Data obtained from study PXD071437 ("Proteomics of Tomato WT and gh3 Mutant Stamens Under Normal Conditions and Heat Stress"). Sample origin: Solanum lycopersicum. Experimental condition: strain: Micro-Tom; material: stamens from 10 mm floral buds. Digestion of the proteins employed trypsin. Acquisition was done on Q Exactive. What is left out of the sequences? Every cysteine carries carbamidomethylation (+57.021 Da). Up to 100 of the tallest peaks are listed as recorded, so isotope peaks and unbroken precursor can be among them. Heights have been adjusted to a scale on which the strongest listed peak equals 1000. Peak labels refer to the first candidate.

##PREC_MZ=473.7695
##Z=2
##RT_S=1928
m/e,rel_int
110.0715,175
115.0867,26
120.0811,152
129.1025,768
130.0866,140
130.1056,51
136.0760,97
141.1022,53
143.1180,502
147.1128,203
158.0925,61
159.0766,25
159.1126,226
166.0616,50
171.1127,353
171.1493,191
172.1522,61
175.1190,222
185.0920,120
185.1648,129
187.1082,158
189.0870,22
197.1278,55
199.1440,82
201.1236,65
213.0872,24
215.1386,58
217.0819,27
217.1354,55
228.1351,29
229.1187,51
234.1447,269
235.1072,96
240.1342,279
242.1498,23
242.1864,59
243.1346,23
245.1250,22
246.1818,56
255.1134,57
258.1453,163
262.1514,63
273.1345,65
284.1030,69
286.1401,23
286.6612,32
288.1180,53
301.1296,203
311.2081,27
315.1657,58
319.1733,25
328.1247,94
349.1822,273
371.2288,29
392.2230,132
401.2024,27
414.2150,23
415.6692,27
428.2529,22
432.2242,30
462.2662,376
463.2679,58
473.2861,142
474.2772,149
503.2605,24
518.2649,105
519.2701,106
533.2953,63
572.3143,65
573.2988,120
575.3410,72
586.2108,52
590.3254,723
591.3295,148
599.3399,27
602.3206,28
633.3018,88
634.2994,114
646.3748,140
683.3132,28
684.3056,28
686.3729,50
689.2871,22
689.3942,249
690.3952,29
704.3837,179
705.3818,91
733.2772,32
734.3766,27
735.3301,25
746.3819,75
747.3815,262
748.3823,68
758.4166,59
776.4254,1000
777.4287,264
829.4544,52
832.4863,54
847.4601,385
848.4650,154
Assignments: 143.1180 is a2; 158.0925 is y1-NH3; 159.0766 is int. AS; 159.1126 is int. SV-CO; 171.1127 is b2; 175.1190 is y1; 187.1082 is int. SV; 201.1236 is int. IS; 228.1351 is int. VQ; 240.1342 is b3-H2O; 242.1498 is int. QI; 245.1250 is y2-NH3; 258.1453 is b3; 262.1514 is y2; 286.6612 is y5-H2O++; 315.1657 is int. SVQ; 349.1822 is y3; 428.2529 is int. SVQI; 462.2662 is y4; 463.2679 is y4 isotope; 572.3143 is y5-H2O; 573.2988 is y5-NH3; 590.3254 is y5; 591.3295 is y5 isotope; 689.3942 is y6; 690.3952 is y6 isotope; 758.4166 is y7-H2O; 776.4254 is y7; 777.4287 is y7 isotope; 829.4544 is y8-H2O; 847.4601 is y8; 848.4650 is y8 isotope
Interpretation: VASVQISSR, 0.99
PTMs: none; Formula: C39H71N13O14; Calculated mass: 945.5243 Da; Precursor mass error: +0.1 ppm; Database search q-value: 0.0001; Protein match: Histidine kinase/HSP90-like ATPase domain-containing protein (LOC101254814, A0A3Q7HA43); Residues: 643-651; Organism: Solanum lycopersicum; Measured neutral mass: 945.524 Da; Residues whose order the peaks leave open: none